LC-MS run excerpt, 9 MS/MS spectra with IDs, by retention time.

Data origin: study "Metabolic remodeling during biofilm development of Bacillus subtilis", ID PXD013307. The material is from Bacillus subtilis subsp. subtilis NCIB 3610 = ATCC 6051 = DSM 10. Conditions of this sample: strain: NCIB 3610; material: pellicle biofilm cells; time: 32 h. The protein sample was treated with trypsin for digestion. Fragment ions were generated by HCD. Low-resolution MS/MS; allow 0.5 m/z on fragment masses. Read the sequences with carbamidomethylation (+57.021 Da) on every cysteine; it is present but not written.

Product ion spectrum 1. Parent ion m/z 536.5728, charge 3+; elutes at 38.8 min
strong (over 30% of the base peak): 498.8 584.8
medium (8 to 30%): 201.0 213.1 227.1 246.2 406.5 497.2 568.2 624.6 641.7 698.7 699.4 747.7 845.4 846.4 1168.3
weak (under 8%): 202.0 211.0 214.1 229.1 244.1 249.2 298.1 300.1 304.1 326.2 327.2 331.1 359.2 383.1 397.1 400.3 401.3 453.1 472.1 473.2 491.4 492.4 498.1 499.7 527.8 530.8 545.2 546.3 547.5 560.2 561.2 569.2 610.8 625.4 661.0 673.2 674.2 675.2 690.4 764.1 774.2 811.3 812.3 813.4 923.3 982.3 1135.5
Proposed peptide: AEEAAWDAYQYYK
Estimated probability: 90%
PTMs: none; Species: Bacillus subtilis
Ion assignments: 201.0 b2; 472.1 b5; 568.2 b10++; 1135.5 b10

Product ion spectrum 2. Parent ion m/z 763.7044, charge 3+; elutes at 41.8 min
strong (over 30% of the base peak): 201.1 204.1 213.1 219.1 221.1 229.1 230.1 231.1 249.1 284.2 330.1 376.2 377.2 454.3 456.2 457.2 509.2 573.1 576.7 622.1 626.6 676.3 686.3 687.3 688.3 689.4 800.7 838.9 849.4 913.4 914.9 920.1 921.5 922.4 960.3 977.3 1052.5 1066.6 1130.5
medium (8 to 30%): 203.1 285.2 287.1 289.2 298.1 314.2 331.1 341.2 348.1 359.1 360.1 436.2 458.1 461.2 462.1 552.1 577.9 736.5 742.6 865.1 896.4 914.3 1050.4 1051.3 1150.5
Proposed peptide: FTVLTKDDSSAFGAYLHM[Oxidation]GGR
Estimated probability: 99%
PTMs: oxidation on M18; Species: Bacillus subtilis
Ion assignments: 221.1 a2; 249.1 b2; 287.1 y5++; 289.2 y3; 348.1 b3; 436.2 y4; 461.2 b4; 573.1 y5; 576.7 y16+++; 686.3 y6; 742.6 y14++; 800.7 y15++; 849.4 y7; 914.9 y17++; 977.3 y9

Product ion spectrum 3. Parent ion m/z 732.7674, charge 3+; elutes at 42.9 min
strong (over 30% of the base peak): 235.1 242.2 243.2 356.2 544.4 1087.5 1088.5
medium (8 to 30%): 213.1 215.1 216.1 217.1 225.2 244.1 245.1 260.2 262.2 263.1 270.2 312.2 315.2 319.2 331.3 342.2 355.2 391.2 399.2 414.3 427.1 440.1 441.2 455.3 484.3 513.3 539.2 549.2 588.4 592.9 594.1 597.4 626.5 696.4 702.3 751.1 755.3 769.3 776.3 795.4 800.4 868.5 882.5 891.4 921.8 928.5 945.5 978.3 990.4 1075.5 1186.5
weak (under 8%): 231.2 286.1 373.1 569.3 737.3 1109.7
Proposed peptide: LKIEIVVSKVPVDQVTETAK
Estimated probability: 99%
PTMs: none; Species: Bacillus subtilis
Ion assignments: 242.2 b2; 319.2 y3; 355.2 b3; 484.3 b4; 544.4 y10++; 549.2 y5; 569.3 a5; 597.4 b5; 696.4 b6; 751.1 y14++; 776.3 y7; 795.4 b7; 800.4 y15++; 882.5 b8; 891.4 y8; 978.3 y18++; 990.4 y9; 1087.5 y10; 1088.5 y10 13C; 1109.7 b10; 1186.5 y11

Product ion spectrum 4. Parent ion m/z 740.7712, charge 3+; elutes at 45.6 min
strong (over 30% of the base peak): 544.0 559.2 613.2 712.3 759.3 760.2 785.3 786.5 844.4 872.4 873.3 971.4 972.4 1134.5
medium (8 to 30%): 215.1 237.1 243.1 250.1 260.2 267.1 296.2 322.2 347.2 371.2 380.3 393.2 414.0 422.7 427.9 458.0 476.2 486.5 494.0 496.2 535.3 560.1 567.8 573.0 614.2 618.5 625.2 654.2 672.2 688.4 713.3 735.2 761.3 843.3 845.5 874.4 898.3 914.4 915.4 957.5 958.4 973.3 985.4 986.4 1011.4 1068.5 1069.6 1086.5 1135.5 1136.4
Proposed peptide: VTLELGGKSPNILLPDANLKK
Estimated probability: 90%
PTMs: none; Species: Bacillus subtilis
Ion assignments: 296.2 b3-H2O; 371.2 y3-NH3; 393.2 y7++; 613.2 b6; 614.2 b6 13C; 688.4 y6; 712.3 y13++; 785.3 y7

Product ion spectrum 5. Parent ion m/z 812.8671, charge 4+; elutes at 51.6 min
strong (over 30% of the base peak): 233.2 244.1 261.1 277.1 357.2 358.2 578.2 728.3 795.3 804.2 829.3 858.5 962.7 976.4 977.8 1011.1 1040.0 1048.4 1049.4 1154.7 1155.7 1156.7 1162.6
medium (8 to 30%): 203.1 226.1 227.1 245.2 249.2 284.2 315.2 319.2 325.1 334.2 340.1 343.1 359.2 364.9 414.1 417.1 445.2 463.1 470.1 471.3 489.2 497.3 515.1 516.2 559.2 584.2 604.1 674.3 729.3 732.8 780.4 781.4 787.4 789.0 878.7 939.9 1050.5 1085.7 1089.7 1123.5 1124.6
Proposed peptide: SDGTATPVQNGDRSPFCSFTFFTPDMTHK
Estimated probability: 90%
PTMs: only the fixed ones; Species: Bacillus subtilis
Ion assignments: 203.1 b2; 284.2 y2; 343.1 b4-H2O; 414.1 b5-H2O; 516.2 y4; 728.3 y6; 829.3 y7; 939.9 b18++ or y24+++; 976.4 y8; 1123.5 y9; 1124.6 y9 13C

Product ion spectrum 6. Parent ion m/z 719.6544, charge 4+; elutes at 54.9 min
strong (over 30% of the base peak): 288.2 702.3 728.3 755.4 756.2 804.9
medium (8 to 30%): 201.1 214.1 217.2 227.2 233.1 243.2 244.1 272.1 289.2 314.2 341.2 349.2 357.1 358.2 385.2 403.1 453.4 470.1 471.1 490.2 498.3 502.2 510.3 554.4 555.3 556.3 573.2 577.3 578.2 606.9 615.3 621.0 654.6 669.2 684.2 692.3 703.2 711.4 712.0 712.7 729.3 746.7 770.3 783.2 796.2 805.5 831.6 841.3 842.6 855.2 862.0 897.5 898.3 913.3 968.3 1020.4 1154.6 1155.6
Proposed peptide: LAEALTKEGIQLVSGGTDNHLILVDLR
Estimated probability: 99%
PTMs: none; Species: Bacillus subtilis
Ion assignments: 288.2 y2; 314.2 b3; 385.2 b4; 403.1 y3; 498.3 b5; 502.2 y4; 615.3 y5; 712.0 y13++; 728.3 y6; 729.3 y6 13C; 755.4 y14++; 804.9 y15++; 1154.6 b11

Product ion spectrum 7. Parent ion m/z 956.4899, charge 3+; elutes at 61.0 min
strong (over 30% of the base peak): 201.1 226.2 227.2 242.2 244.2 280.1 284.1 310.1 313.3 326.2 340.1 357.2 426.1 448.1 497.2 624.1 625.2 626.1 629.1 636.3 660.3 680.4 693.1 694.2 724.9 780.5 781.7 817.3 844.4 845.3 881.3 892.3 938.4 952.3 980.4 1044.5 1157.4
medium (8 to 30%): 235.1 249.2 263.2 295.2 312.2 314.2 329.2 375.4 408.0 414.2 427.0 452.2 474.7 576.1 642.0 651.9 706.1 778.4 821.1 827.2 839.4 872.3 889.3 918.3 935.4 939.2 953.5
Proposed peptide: LSNPNVDVLPQSLAYVIYTSGSTGM[Oxidation]PK
Estimated probability: 99%
PTMs: oxidation on M25; Species: Bacillus subtilis
Ion assignments: 201.1 b2; 226.2 y2-H2O; 244.2 y2; 448.1 y4; 625.2 b6; 636.3 y6; 693.1 y7; 724.9 b14++; 839.4 b8; 881.3 y9; 935.4 b9-NH3; 952.3 b9; 953.5 b9 13C; 1044.5 y10; 1157.4 y11

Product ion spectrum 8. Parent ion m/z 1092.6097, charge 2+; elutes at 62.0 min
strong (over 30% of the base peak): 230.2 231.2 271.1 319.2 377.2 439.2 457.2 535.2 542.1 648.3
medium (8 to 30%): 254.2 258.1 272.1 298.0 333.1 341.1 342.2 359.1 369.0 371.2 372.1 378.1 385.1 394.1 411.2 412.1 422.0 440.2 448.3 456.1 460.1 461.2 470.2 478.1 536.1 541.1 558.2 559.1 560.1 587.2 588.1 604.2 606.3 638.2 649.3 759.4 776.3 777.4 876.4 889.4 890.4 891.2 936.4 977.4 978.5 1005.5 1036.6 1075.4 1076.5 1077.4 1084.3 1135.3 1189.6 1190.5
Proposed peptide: TQFTQPALYVVNALSYLKK
Estimated probability: 90%
PTMs: none; Species: Bacillus subtilis
Ion assignments: 230.2 b2; 359.1 b3-H2O; 377.2 b3; 460.1 b4-H2O; 478.1 b4; 606.3 b5; 936.4 y8

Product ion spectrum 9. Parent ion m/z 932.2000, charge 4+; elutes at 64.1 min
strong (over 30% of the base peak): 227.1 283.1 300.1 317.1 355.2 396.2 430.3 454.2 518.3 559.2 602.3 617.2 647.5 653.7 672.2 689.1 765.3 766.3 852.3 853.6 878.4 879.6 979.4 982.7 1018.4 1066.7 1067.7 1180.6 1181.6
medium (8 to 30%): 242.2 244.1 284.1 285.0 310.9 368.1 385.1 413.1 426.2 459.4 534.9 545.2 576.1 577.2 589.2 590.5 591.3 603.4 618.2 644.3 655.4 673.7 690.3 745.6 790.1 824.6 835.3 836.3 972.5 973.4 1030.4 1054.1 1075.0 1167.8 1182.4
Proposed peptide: VPSTEEM[Oxidation]YNIIVDALAVCPTDRFWVNPDCGLK
Estimated probability: 90%
PTMs: oxidation on M7; Species: Bacillus subtilis
Ion assignments: 242.2 y2-H2O; 317.1 y3; 385.1 b4; 655.4 y16+++; 689.1 y6; 790.1 b7 or b14++; 982.7 y16++; 1018.4 y17++; 1167.8 y20++ or b21++; 1180.6 b10; 1181.6 b10 13C